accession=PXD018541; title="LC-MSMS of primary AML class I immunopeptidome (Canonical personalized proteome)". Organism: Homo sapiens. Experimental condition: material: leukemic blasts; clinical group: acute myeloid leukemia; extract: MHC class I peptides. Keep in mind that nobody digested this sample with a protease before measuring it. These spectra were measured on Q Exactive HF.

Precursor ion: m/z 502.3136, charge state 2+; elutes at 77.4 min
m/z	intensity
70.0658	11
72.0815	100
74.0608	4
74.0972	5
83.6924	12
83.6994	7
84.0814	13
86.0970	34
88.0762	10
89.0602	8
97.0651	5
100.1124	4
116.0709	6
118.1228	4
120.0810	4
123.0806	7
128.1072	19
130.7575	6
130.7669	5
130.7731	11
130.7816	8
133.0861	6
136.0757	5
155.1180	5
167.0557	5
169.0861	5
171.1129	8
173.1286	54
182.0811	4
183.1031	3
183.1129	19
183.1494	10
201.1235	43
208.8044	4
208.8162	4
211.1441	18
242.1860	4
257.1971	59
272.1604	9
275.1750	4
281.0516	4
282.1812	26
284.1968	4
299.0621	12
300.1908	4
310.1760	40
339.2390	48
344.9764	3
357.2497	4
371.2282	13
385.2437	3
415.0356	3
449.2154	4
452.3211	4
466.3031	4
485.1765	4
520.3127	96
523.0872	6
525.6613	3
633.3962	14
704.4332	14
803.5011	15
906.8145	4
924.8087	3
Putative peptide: VTVAIPLKY [secure, 99%]
Mods: none; Elemental formula: C49H82N10O12; Mass error: +1.3 ppm; Intensity explained: 70%; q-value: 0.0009; Organism: Homo sapiens; Neutral mass: 1002.613 Da; Residues the ladder does not order: V1-T2, P6-L7
Matched peaks:
- y1, 182.0811
- y2, 310.1760
- y4, 520.3127
- y5, 633.3962
- y6, 704.4332
- y7, 803.5011
- b2, 201.1235
- b3, 300.1908
- b4, 371.2282
- b2-H2O, 183.1129
- b3-H2O, 282.1812
- b5-H2O, 466.3031
- a2, 173.1286
- int. VA, 171.1129
- int. IP-CO, 183.1494
- int. IP, 211.1441
- int. LK, 242.1860
- int. TVA, 272.1604
- int. VAI, 284.1968
- int. PLK, 339.2390
- int. TVAI, 385.2437
- int. IPLK, 452.3211
- imm(P), 70.0658
- imm(V), 72.0815
- imm(T), 74.0608
- imm(K-NH3), 84.0814
- imm(L/I), 86.0970
- imm(Y), 136.0757